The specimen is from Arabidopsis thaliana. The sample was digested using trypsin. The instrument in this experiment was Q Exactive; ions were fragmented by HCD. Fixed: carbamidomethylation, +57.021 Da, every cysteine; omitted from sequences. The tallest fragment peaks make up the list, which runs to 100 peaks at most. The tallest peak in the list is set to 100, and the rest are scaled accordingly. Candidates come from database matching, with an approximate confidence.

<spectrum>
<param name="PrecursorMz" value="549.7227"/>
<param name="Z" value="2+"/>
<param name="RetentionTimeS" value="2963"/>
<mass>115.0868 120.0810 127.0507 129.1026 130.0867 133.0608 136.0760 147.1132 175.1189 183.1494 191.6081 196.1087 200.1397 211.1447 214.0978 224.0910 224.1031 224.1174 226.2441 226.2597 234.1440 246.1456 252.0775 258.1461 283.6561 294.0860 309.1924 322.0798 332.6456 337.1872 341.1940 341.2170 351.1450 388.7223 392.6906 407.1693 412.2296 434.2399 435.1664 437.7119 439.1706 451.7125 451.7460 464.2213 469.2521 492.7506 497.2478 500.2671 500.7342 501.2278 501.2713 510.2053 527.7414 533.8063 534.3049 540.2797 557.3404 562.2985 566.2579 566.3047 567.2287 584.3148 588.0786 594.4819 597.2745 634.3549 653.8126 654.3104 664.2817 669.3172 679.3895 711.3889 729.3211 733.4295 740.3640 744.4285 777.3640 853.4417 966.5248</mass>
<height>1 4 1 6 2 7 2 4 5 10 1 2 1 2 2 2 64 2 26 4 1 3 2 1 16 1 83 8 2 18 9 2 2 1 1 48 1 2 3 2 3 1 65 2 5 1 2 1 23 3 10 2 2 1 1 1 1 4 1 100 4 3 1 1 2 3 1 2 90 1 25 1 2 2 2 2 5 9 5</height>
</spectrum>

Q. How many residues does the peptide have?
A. 10 amino acid residues.

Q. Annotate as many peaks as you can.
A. {"175.1189": "y1 +R", "439.1706": "y3 +PS[Phospho]", "510.2053": "y4 +A", "567.2287": "y5 +G", "664.2817": "y6 +P", "332.6456": "y6²⁺", "777.3640": "y7 +I", "437.7119": "y8²⁺ +P", "322.0798": "b3 +S[Phospho]GP", "435.1664": "b4 +I", "341.1940": "y3-H3PO4", "412.2296": "y4-H3PO4", "469.2521": "y5-H3PO4", "566.3047": "y6-H3PO4", "283.6561": "y6-H3PO4²⁺", "679.3895": "y7-H3PO4", "388.7223": "y8-H3PO4²⁺", "127.0507": "b2-H3PO4", "224.1031": "b3-H3PO4", "337.1872": "b4-H3PO4", "434.2399": "b5-H3PO4", "562.2985": "b7-H3PO4", "294.0860": "a3", "407.1693": "a4", "500.7342": "p-H3PO4²⁺", "183.1494": "int(PI-CO)", "211.1447": "int(PI)"}

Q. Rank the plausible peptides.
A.
#1 S[Phospho]GPIPGAPS[Phospho]R: 99%

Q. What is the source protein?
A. Uncharacterized membrane protein At1g16860 (At1g16860, Q9FZ45), residues 64 to 73 (not unique: other genes encoding it, 1).

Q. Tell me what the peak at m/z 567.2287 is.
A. The signal at m/z 567.2287 is annotated y5: the last 5 residues (GAPSR), charge 1+.

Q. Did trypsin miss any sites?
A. No missed sites.